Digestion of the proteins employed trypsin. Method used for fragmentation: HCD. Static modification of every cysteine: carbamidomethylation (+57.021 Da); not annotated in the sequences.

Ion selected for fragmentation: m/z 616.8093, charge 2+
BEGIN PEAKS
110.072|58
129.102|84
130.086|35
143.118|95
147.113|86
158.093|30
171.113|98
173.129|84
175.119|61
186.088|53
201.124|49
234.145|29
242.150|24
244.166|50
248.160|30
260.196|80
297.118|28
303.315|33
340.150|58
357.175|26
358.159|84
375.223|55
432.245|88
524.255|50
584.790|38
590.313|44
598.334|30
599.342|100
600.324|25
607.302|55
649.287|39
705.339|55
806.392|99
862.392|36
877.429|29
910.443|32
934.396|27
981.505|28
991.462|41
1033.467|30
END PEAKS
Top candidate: GLANATDSAPTSK (99%)
Error: -0.3 ppm
Share of listed intensity explained: 40%
Termini: one end was not made by the enzyme
Residues the ladder does not order: G1-L2, S8-A9, P10-T11
Explained peaks:
129.102: y1-H2O
130.086: y1-NH3
143.118: a2
147.113: y1
171.113: b2
234.145: y2
242.150: b3
357.175: internal SAPT
432.245: y4
590.313: y6
705.339: y7
806.392: y8
877.429: y9
991.462: y10